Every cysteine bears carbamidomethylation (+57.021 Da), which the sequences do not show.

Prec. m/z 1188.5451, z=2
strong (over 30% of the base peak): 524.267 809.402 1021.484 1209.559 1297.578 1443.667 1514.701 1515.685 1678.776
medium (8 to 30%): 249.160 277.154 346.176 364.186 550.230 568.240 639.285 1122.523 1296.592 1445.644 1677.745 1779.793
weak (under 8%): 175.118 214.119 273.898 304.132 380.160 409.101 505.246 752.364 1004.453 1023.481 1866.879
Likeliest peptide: IYSFSTYAFSSTPDGIDMAFR
Reliability: secure, 99%
PTMs: none
Precursor error: -1.0 ppm
Intensity explained: 68%
Bonds covered: 14 of 20
Taxon: Nitrososphaera viennensis
Observed mass: 2375.076 Da
Order not fixed by the main ion series: I1-Y2, F4-T6, P13-D14, M18-F20
Marked peaks: y(1) = 175.118, y(4) = 524.267, y(5) = 639.285, y(6) = 752.364, y(7) = 809.402, y(9) = 1021.484, y(10) = 1122.523, y(11) = 1209.559, y(12) = 1296.592, y(13) = 1443.667, y(14) = 1514.701, y(15) = 1677.745, b(2) = 277.154, b(3) = 364.186, y(9)-NH3 = 1004.453, b(3)-H2O = 346.176, a(2) = 249.160

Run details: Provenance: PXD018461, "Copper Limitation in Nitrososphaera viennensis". The sample was taken from Nitrososphaera viennensis EN76. Recorded for this sample: strain: EN76; material: cells; treatment: copper limitation (TETA chelator); time: 13 days; extract: TRIzol protein extract. The peptides come from proteins digested with trypsin. The spectra were recorded on Q Exactive Plus. Fragments with a clear isotope pattern were recalculated as singly charged ions.